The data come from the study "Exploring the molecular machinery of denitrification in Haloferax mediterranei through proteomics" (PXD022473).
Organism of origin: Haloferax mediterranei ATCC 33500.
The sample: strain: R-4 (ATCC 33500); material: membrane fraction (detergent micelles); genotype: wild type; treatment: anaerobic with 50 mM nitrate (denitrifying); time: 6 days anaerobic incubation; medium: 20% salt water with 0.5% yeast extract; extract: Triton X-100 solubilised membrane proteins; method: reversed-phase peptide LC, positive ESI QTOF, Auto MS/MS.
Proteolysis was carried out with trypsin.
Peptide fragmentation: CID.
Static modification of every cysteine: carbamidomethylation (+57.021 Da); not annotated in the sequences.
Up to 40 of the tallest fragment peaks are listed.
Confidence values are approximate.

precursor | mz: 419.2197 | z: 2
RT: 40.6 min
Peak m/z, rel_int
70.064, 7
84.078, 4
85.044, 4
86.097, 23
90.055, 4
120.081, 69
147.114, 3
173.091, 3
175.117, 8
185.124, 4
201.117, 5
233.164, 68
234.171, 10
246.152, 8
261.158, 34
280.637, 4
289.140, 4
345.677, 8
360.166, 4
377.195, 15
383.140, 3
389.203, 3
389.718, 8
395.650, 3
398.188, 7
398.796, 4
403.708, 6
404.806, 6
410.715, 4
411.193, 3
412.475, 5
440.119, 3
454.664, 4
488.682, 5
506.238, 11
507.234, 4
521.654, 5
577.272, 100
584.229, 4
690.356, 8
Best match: FLAEMAR
How sure: very high
Mods: none; Formula: C37H60N10O10S; Monoisotopic mass: 836.4215 Da; Matched intensity: 74%; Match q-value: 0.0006; Species: Haloferax mediterranei; Observed mass: 836.425 Da; Residues the ladder does not order: none
Annotated peaks: 577.272 -> y5 | 120.081 -> imm F | 233.164 -> a2 | 261.158 -> b2 | 86.097 -> imm L/I | 377.195 -> y3 | 506.238 -> y4 | 175.117 -> y1 | 690.356 -> y6 | 345.677 -> y6²⁺ | 246.152 -> y2 | 289.140 -> y5²⁺ | 360.166 -> y3-NH3